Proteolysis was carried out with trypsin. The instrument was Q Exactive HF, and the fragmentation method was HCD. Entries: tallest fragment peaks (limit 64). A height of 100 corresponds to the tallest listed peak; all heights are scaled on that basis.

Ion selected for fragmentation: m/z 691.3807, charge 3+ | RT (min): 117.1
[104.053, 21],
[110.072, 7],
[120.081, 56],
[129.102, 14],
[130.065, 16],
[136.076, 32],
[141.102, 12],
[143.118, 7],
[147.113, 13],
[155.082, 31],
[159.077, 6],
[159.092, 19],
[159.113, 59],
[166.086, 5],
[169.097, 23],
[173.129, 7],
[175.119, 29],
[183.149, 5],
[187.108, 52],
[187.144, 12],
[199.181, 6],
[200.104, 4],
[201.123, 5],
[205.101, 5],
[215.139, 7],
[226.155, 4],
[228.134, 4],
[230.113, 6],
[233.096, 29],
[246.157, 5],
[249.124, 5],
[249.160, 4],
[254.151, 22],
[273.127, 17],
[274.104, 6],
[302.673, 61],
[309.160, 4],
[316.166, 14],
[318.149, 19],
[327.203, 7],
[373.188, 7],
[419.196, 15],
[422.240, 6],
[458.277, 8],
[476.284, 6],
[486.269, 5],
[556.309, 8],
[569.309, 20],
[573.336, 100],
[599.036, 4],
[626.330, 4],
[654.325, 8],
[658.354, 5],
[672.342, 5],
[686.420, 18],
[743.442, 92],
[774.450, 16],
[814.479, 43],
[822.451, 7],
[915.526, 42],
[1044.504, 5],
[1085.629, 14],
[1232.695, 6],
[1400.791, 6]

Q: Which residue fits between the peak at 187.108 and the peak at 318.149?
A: The step is 131.041; methionine (M) has residue mass 131.040 and matches it.

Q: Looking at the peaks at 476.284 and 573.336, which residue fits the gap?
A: With a residue mass of 97.053, proline (P) matches the gap of 97.052.

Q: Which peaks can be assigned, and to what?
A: 104.053 -> Imm-M, 120.081 -> Imm-F, 155.082 -> internal-PG, 159.113 -> a2, 169.097 -> b2-H2O, 175.119 -> y1, 187.108 -> b2, 187.144 -> internal-LT-CO, 205.101 -> internal-MT-CO, 215.139 -> internal-LT, 230.113 -> internal-TAG, 233.096 -> internal-MT, 254.151 -> internal-PGV, 316.166 -> internal-PAF, 318.149 -> b3, 373.188 -> internal-PAFG, 419.196 -> b4, 422.240 -> internal-PGVPA, 458.277 -> y4-H2O, 476.284 -> y4, 486.269 -> internal-PAFGL, 556.309 -> y5-NH3, 569.309 -> internal-PGVPAF, 573.336 -> y5, 654.325 -> b7-H2O, 672.342 -> b7, 686.420 -> y6, 743.442 -> y7, 814.479 -> y8, 915.526 -> y9, 1085.629 -> y11, 1232.695 -> y12, 1400.791 -> y14

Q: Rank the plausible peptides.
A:
* SVMTPGVPAFGLTAGLPSTLR - confident, 99%

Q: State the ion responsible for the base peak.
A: Ion: y5. m/z: 573.336. Corresponds to the last 5 residues (PSTLR), charge 1+.

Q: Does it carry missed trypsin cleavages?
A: There are none.